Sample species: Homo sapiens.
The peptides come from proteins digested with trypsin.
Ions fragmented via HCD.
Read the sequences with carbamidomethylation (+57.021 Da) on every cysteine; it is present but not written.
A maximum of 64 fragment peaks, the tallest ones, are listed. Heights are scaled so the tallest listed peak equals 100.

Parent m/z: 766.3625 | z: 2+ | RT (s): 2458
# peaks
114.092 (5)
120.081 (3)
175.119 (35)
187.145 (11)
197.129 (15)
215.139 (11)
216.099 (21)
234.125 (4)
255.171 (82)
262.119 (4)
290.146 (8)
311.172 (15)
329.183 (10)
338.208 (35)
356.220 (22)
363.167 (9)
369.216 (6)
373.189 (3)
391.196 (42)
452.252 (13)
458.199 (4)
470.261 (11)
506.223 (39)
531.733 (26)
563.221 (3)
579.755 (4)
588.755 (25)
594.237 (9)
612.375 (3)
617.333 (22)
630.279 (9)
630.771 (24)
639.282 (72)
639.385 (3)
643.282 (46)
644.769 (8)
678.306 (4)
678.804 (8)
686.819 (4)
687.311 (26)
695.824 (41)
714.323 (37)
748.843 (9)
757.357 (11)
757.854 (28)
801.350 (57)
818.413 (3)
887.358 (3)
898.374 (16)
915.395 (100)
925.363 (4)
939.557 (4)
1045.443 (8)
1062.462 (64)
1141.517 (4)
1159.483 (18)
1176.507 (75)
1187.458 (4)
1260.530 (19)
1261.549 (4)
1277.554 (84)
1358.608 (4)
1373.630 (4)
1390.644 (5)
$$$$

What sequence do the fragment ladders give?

The precursor is at m/z 766.3625, its charge is 2+, and its neutral mass is 1530.710 Da.

The y ladder begins at 19.018 (water plus a proton) and is read from the C-terminus:
y1 175.119: +156.101 = R
y2 290.146: +115.027 = D
y3 391.196: +101.050 = T
y4 506.223: +115.027 = D
y5 643.282: +137.059 = H
y6 714.323: +71.041 = A
y7 801.350: +87.027 = S
y8 915.395: +114.045 = N
y9 1062.462: +147.067 = F
y10 1176.507: +114.045 = N
y11 1277.554: +101.047 = T
y12 1390.644: +113.090 = L/I
From the last y ion up to MH+: 141.07 = V with the terminal +42.01

b ladder, read from the N-terminal end, beginning with a proton (1.007):
b? 255.171: +254.164 = an unresolved gap
b? 356.220: +101.049 = T
b? 470.261: +114.041 = N
b? 617.333: +147.072 = F
b? 818.413: +201.080 = a gap that fits N + S (order open)

The peptide [+42.0106]-VITNFNSAHDTDR is the match, with a theoretical mass of 1530.706 Da. These steps cannot tell L from I.

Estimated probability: 99%
Peak assignments: a_1 at 114.09; F immonium at 120.08; y_1 at 175.12; int(IT-CO) at 187.15; int(IT-H2O) at 197.13; int(IT) at 215.14; int(TN) at 216.10; int(NF-CO) at 234.13; b_2 at 255.17; int(NF) at 262.12; y_2 at 290.15; int(ITN-H2O) at 311.17; int(ITN) at 329.18; b_3-H2O at 338.21; b_3 at 356.22; int(TNF) at 363.17; y_3-H2O at 373.19; y_3 at 391.20; b_4-H2O at 452.25; y_8++ at 458.20; b_4 at 470.26; y_4 at 506.22; y_9++ at 531.73; y_10-H2O++ at 579.76; y_10++ at 588.76; b_5 at 617.33; y_11-H2O++ at 630.28; y_11-NH3++ at 630.77; y_11++ at 639.28; y_5 at 643.28; y_12-H2O++ at 686.82; y_12-NH3++ at 687.31; y_12++ at 695.82; y_6 at 714.32; precursor-H2O++ at 757.36; precursor-NH3++ at 757.85; y_7 at 801.35; b_7 at 818.41; y_8-NH3 at 898.37; y_8 at 915.40; y_9-NH3 at 1045.44; y_9 at 1062.46; y_10-NH3 at 1159.48; y_10 at 1176.51; y_11-NH3 at 1260.53; y_11 at 1277.55; y_12 at 1390.64